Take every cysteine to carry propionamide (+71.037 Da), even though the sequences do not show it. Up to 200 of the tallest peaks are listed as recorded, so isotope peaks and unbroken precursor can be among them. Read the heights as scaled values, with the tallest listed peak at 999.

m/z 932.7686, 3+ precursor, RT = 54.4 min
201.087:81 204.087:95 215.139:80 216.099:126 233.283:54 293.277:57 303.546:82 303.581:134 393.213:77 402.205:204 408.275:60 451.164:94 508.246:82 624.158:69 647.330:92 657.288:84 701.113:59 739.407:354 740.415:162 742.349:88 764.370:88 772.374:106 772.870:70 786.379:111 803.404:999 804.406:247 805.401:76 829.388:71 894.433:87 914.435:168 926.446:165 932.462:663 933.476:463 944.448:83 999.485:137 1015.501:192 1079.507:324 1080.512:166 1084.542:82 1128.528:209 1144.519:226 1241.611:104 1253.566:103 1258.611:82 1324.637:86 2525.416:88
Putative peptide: no confident match

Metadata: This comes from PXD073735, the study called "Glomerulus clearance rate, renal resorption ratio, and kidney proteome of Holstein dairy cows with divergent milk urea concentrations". The specimen is from Bos taurus. Recorded for this sample: strain: German Holstein; material: kidney cortex and medulla; medium: total mixed ration, 15% crude protein. The proteins were cleaved with trypsin. The mass spectrometer used for acquisition was Q Exactive HF.